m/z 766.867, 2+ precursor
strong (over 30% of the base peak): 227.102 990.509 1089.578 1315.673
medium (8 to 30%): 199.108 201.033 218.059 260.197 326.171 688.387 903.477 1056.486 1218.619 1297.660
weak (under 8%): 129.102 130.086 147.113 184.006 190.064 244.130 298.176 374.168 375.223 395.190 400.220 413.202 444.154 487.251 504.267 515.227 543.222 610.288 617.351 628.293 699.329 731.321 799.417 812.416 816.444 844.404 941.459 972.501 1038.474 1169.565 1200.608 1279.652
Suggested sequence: GC[Carbamidomethyl]PEVSSQALEDLK
How sure: near certain, 99%
Mods: carbamidomethylation on C2 | Theoretical neutral mass: 1531.7188 Da | Bonds covered: 12 of 13 | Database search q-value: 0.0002 | Taxon: Flavobacterium johnsoniae
Assigned peaks: 129.102 is y1-H2O, 130.086 is y1-NH3, 147.113 is y1, 190.064 is a2, 199.108 is int. PE-CO, 218.059 is b2, 227.102 is int. PE, 260.197 is y2, 326.171 is int. PEV, 374.168 is int. SSQA, 375.223 is y3, 400.220 is int. SQAL, 413.202 is int. PEVS, 444.154 is b4, 504.267 is y4, 515.227 is a5, 543.222 is b5, 617.351 is y5, 628.293 is int. PEVSSQ, 688.387 is y6, 799.417 is y7-NH3, 816.444 is y7, 903.477 is y8, 972.501 is y9-H2O, 990.509 is y9, 1089.578 is y10, 1200.608 is y11-H2O, 1218.619 is y11, 1297.660 is y12-H2O, 1315.673 is y12

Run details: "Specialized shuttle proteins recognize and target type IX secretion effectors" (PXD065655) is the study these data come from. The material is from Flavobacterium johnsoniae. Recorded for this sample: strain: CJ1827 (streptomycin-resistant derivative of ATCC 17061); material: cell lysate; medium: Casitone Yeast Extract (CYE); extract: anti-GFP co-immunoprecipitation after DSSO cross-linking. The proteins had been digested by trypsin. Note that the instrument was Q Exactive Plus. Processing: isotope clusters collapsed and converted to charge 1; other peaks left as measured.